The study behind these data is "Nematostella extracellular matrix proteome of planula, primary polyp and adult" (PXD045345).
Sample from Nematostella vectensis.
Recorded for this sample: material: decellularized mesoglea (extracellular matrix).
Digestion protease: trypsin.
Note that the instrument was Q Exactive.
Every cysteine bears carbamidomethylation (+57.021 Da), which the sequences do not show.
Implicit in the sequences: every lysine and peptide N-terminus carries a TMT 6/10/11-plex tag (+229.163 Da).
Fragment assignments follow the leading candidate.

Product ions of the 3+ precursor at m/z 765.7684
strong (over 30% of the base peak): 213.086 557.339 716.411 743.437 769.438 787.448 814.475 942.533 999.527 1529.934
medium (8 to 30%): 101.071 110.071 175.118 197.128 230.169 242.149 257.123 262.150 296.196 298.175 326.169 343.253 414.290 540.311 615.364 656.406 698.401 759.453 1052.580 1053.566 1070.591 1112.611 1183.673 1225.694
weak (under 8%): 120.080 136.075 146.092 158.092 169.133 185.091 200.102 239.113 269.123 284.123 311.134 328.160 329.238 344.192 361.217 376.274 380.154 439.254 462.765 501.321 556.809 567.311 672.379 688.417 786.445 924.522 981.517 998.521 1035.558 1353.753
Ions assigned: {"101.071": "Imm-Q", "158.092": "y1-NH3+", "169.133": "int VP-CO", "175.118": "y1+", "185.091": "int PD-CO", "197.128": "int VP", "200.102": "int QA", "213.086": "int PD", "230.169": "cleaved tag", "242.149": "int LQ", "257.123": "int QQ", "262.150": "y2+", "284.123": "int APD", "296.196": "int VPV", "326.169": "int PDI", "328.160": "int QQA", "343.253": "b1+", "344.192": "y3-NH3+", "361.217": "y3+", "414.290": "b2+", "439.254": "int PDIL", "462.765": "y9-H2O++", "501.321": "b3+", "540.311": "y5-NH3+", "557.339": "y5+", "567.311": "int PDILQ", "615.364": "b5+", "656.406": "y6+", "688.417": "a6+", "698.401": "b6-H2O+", "716.411": "b6+", "743.437": "y7+", "759.453": "a7+", "769.438": "b7-H2O+", "787.448": "b7+", "814.475": "y8+", "924.522": "y9-H2O+", "942.533": "y9+", "981.517": "b9-H2O+", "999.527": "b9+", "1052.580": "y10-H2O+", "1053.566": "y10-NH3+", "1070.591": "y10+", "1112.611": "b10+", "1183.673": "y11+", "1225.694": "b11+", "1353.753": "b12+"}
Leading candidate: LASGGTAPDILQQASVPVVSR
Match confidence: very high
Monoisotopic mass: 2294.2797 Da
Precursor mass error: +1.6 ppm
Matched intensity: 88%
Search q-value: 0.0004
Protein match: Uncharacterized protein (NEMVEDRAFT_v1g170524, A7SGX2)
Position in protein: 197-217
Organism: Nematostella vectensis